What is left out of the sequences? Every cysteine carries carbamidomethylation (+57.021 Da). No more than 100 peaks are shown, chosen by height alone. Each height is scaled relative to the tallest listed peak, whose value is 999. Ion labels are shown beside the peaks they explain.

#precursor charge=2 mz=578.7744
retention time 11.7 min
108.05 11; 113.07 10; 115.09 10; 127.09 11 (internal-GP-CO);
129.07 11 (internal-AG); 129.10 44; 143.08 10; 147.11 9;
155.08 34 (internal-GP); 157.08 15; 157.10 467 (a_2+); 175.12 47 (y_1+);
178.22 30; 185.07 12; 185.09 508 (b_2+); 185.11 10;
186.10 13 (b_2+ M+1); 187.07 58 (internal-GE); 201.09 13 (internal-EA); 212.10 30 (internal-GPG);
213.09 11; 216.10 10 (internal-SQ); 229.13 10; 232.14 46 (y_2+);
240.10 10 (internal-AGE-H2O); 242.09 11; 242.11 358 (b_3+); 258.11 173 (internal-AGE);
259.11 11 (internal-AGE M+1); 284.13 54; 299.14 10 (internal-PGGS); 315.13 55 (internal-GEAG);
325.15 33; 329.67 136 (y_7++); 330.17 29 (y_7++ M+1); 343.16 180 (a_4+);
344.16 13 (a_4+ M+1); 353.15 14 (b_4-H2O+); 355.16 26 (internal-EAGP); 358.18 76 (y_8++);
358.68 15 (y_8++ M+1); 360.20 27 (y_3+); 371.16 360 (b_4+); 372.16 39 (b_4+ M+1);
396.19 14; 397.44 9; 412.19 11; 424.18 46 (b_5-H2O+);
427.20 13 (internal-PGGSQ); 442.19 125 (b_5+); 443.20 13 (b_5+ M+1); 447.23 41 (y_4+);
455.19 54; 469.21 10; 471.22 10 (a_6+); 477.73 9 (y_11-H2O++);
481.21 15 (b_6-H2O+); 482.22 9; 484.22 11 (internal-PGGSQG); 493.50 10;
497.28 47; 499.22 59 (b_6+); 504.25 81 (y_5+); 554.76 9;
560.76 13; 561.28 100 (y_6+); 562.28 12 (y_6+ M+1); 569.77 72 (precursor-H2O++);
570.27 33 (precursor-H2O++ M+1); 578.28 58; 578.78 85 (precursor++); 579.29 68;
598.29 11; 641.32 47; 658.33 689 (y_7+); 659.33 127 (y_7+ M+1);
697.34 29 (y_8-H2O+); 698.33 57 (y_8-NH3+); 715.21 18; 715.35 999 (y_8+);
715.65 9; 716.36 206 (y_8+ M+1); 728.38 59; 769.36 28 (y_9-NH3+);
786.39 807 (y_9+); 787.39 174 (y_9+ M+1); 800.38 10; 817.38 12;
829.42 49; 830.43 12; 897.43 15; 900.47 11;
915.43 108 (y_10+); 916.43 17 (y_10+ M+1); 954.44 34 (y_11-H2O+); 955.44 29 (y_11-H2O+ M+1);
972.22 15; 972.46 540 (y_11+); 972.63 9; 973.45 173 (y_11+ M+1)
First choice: [Delta:H(2)C(2)]-SAGEAGPGGSQGR (prob. 80%)
Neutral mass: 1155.534 Da

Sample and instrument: The instrument was Orbitrap Fusion ETD, and the fragmentation method was HCD. No biological sample was used; the peptides were synthesised.